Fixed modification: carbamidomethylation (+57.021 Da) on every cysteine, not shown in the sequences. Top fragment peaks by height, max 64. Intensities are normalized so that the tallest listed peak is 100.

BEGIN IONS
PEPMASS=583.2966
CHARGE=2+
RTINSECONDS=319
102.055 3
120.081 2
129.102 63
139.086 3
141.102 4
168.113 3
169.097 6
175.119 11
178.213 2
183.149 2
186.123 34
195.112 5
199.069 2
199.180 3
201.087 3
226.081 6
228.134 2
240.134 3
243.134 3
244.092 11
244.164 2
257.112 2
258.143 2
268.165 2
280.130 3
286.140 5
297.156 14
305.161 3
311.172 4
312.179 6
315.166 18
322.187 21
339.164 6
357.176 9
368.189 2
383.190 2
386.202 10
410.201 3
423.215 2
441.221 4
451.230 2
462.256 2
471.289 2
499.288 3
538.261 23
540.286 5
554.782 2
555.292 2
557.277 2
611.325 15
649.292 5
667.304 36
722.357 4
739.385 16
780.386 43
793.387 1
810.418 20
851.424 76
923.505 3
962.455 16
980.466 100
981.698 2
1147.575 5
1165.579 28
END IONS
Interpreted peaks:
175.119  y1
322.187  y2
451.230  y3
538.261  y4
667.304  y5
780.386  y6
851.424  y7
980.466  y8
554.782  y9++
186.123  b2
315.166  b3
386.202  b4
499.288  b5
305.161  y2-NH3
649.292  y5-H2O
962.455  y8-H2O
168.113  b2-H2O
169.097  b2-NH3
297.156  b3-H2O
368.189  b4-H2O
471.289  a5
1165.579  prec
201.087  int(EA)
240.134  int(KE-H2O)
243.134  int(LE)
258.143  int(KE)
102.055  immonium E
120.081  immonium F
Call: GKEALESEFR
Conf.: confident, 99%
Elemental formula: C50H80N14O18 | Precursor error: +1.0 ppm | Share of listed intensity explained: 68% | Bonds covered: 9 of 9 | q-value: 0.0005 | Observed mass: 1164.579 Da | Residues whose order the peaks leave open: none

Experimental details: Recorded for this sample: material: cells. Peptides were generated by digestion with trypsin. Instrument used: Orbitrap Fusion Lumos.